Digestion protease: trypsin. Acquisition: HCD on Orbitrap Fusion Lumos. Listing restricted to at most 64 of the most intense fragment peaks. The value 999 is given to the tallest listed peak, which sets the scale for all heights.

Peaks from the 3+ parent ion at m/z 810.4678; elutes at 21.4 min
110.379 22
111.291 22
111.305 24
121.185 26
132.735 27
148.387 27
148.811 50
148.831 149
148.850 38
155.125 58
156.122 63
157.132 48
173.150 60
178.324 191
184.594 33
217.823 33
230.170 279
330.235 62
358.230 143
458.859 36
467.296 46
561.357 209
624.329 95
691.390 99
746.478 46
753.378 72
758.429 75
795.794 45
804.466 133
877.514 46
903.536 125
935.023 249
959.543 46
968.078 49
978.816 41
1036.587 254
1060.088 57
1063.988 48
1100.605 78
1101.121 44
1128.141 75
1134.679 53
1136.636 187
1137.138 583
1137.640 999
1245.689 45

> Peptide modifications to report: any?
Yes. Modification list: a TMT 6/10/11-plex tag on the N-terminus, a TMT 6/10/11-plex tag on K7, a TMT 6/10/11-plex tag on K9 and a TMT 6/10/11-plex tag on K13.

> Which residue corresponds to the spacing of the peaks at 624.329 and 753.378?
The match is glutamate (E): gap 129.049, residue mass 129.043.

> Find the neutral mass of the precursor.
The value is 2428.382 Da, the product of (m/z − 1.00728) and 3.

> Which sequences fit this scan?
[TMT6plex]-QHEEANK[TMT6plex]TK[TMT6plex]DQGK[TMT6plex]
Posterior probability: 0.99

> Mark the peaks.
y3 +QGK[TMT6plex] (561.357), y6 +TK[TMT6plex]D (1134.679), y7²⁺ +K[TMT6plex] (746.478), y10²⁺ +EAN (903.536), y11²⁺ +E (968.078), y12²⁺ +H (1036.587), b1 +[TMT6plex]-Q (358.230), b3 +HE (624.329), b4 +E (753.378), b9²⁺ (877.514), b10²⁺ +D (935.023), y11-NH3²⁺ (959.543), a1 (330.235), a2 (467.296), precursor-H2O³⁺ (804.466), whole tag (230.170)

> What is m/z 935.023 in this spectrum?
The identity of the m/z 935.023 peak is b10²⁺: the first 10 residues (QHEEANKTKD), charge 2+.

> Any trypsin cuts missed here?
2, located after K7 and K9.